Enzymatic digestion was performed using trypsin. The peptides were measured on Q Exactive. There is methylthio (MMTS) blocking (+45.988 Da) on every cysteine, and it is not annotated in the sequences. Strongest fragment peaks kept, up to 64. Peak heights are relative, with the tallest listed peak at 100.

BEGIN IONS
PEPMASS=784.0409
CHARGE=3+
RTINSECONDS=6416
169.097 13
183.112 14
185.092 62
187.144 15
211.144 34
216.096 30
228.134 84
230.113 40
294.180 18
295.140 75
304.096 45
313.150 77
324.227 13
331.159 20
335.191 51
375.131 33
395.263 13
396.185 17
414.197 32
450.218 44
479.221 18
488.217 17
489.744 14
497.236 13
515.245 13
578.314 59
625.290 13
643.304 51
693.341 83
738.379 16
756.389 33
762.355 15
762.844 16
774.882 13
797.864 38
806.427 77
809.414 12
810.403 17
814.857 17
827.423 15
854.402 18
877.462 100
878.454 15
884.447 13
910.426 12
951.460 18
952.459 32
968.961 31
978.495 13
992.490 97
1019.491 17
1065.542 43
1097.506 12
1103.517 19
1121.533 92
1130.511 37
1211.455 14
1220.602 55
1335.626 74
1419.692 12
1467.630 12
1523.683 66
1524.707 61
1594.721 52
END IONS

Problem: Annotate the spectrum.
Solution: 877.46 (y8); 992.49 (y9); 1121.53 (y10); 693.34 (y6); 313.15 (b3); 806.43 (y7); 295.14 (b3-18); 1335.63 (y12); 1523.68 (y14); 185.09 (b2); 578.31 (y5); 1220.60 (y11); 1594.72 (y15); 643.30 (b6); 335.19 (y3); 304.10 (internal GMD); 450.22 (y4); 230.11 (internal QT); 797.86 (y15^2+); 1130.51 (b11); 375.13 (internal AGMD); 756.39 (b7); 414.20 (b4); 968.96 (y18^2+); 216.10 (internal SQ); 331.16 (internal QTT); 1103.52 (y10-18); 854.40 (y16^2+); 1019.49 (y19^2+); 396.19 (b4-18); 810.40 (b8-17); 738.38 (b7-18); 827.42 (b8); 762.36 (y14^2+); 884.45 (b9); 497.24 (b5-18); 515.25 (b5); 625.29 (b6-18); 809.41 (b8-18)

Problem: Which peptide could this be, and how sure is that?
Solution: PSQTTQLAGMDVEDALDKDSTK [confident]

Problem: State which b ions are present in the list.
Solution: b2, b3, b4, b5, b6, b7, b8, b9 and b11.

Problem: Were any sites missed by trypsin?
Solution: 1 missed, following K18.

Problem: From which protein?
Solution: Fatty acid synthase subunit alpha (FAS2, P19097), residues 590 to 611.

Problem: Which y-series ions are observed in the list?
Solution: y3, y4, y5, y6, y7, y8, y9, y10, y11, y12, y14, y15, y16, y18 and y19.